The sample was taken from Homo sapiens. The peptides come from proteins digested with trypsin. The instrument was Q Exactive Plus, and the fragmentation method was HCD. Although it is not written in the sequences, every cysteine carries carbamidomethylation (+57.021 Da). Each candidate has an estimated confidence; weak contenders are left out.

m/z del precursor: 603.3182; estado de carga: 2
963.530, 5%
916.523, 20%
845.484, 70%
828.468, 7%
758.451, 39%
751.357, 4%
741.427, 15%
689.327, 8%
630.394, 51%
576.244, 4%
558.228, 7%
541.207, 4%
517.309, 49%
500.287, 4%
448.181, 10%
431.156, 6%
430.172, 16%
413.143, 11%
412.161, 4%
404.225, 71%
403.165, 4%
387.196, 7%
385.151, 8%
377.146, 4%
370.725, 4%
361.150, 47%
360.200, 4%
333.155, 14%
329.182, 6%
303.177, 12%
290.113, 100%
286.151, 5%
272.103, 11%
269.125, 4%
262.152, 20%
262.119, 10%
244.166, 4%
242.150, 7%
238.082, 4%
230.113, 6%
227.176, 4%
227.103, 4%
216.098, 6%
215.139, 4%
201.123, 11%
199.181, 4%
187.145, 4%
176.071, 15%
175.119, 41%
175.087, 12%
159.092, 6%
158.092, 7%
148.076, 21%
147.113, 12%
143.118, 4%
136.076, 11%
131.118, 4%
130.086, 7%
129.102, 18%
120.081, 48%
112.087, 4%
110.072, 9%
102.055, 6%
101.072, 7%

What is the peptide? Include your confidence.
[+27.9949]-FNASQLITQR
Probability correct: 90%

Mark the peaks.
175.119  y1
303.177  y2
404.225  y3
517.309  y4
630.394  y5
758.451  y6
845.484  y7
916.523  y8
176.071  b1
290.113  b2
361.150  b3
448.181  b4
576.244  b5
689.327  b6
158.092  y1-NH3
286.151  y2-NH3
387.196  y3-NH3
500.287  y4-NH3
741.427  y6-NH3
370.725  y6-H2O^2
272.103  b2-H2O
430.172  b4-H2O
431.156  b4-NH3
558.228  b5-H2O
148.076  a1
262.119  a2
333.155  a3
187.145  internal IT-CO
199.181  internal LI-CO
215.139  internal IT
216.098  internal SQ
227.176  internal LI
230.113  internal TQ
242.150  internal QL
329.182  internal SQL
101.072  imm(Q)
112.087  imm(R-NH3)
120.081  imm(F)

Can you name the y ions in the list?
y1, y2, y3, y4, y5, y6, y7 and y8.

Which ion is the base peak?
The signal at m/z 290.113 is annotated b2: the first 2 residues (FN), charge 1+.

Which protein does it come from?
Prohibitin-2 (PHB2, Q99623), residues 148 to 157.

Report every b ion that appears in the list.
b1, b2, b3, b4, b5 and b6.